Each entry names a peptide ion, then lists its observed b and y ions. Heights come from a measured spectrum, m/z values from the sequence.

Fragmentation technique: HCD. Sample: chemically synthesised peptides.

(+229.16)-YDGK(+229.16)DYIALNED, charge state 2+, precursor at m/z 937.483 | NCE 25
    ion at 377.130, 9 <y3>
    ion at 393.234, 8 <b1>
    ion at 490.214, 5 <y4>
    ion at 508.260, 53 <b2>
    ion at 561.251, 8 <y5>
    ion at 600.819, 13 <b6^2>
    ion at 657.361, 64 <b7^2>
    ion at 674.336, 4 <y6>
    ion at 692.879, 54 <b8^2>
    ion at 749.421, 96 <b9^2>
    ion at 806.443, 67 <b10^2>
    ion at 837.399, 16 <y7>
    ion at 870.964, 100 <b11^2>
    ion at 1037.567, 28 <b5>
    ion at 1200.630, 3 <b6>
    ion at 1313.714, 9 <b7>
    ion at 1366.705, 29 <y10>
    ion at 1384.751, 7 <b8>
    ion at 1497.835, 4 <b9>

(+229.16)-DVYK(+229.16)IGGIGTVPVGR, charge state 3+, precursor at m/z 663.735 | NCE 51
    ion at 175.119, 43 <y1>
    ion at 232.140, 11 <y2>
    ion at 331.209, 2 <y3>
    ion at 345.197, 100 <b1>
    ion at 428.262, 34 <y4>
    ion at 444.266, 38 <b2>
    ion at 482.797, 17 <b4^2>
    ion at 527.330, 7 <y5>
    ion at 539.339, 4 <b5^2>
    ion at 567.850, 8 <b6^2>
    ion at 596.361, 19 <b7^2>
    ion at 607.329, 20 <b3>
    ion at 628.378, 2 <y6>
    ion at 652.903, 5 <b8^2>
    ion at 681.413, 7 <b9^2>
    ion at 685.399, 7 <y7>
    ion at 781.471, 2 <b11^2>
    ion at 855.505, 3 <y9>
    ion at 912.526, 7 <y10>
    ion at 964.587, 2 <b4>
    ion at 1025.610, 4 <y11>

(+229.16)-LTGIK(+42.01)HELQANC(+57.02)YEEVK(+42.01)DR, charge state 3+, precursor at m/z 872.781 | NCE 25
    ion at 175.119, 15 <y1>
    ion at 290.146, 6 <y2>
    ion at 460.251, 10 <y3>
    ion at 461.290, 36 <b6^2>
    ion at 525.811, 100 <b7^2>
    ion at 559.320, 9 <y4>
    ion at 582.353, 58 <b8^2>
    ion at 614.407, 9 <b4>
    ion at 646.382, 70 <b9^2>
    ion at 681.901, 29 <b10^2>
    ion at 688.362, 10 <y5>
    ion at 738.922, 16 <b11^2>
    ion at 784.513, 20 <b5>
    ion at 817.405, 12 <y6>
    ion at 818.938, 7 <b12^2>
    ion at 900.469, 8 <b13^2>
    ion at 916.915, 7 <y14^2>
    ion at 921.572, 9 <b6>
    ion at 980.468, 14 <y7>
    ion at 1140.499, 11 <y8>
    ion at 1254.542, 23 <y9>
    ion at 1325.579, 25 <y10>
    ion at 1453.638, 13 <y11>

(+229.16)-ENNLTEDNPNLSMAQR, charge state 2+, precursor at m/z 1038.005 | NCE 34
    ion at 175.119, 22 <y1>
    ion at 359.213, 23 <b1>
    ion at 374.215, 7 <y3>
    ion at 473.256, 14 <b2>
    ion at 505.255, 5 <y4>
    ion at 587.299, 33 <b3>
    ion at 592.287, 13 <y5>
    ion at 700.383, 28 <b4>
    ion at 705.371, 6 <y6>
    ion at 801.430, 15 <b5>
    ion at 916.467, 30 <y8>
    ion at 930.473, 12 <b6>
    ion at 1030.510, 100 <y9>
    ion at 1045.500, 71 <b7>
    ion at 1145.537, 12 <y10>
    ion at 1159.543, 33 <b8>
    ion at 1256.596, 4 <b9>
    ion at 1274.579, 13 <y11>
    ion at 1370.639, 5 <b10>
    ion at 1375.627, 31 <y12>
    ion at 1483.723, 10 <b11>
    ion at 1488.711, 8 <y13>
    ion at 1716.797, 8 <y15>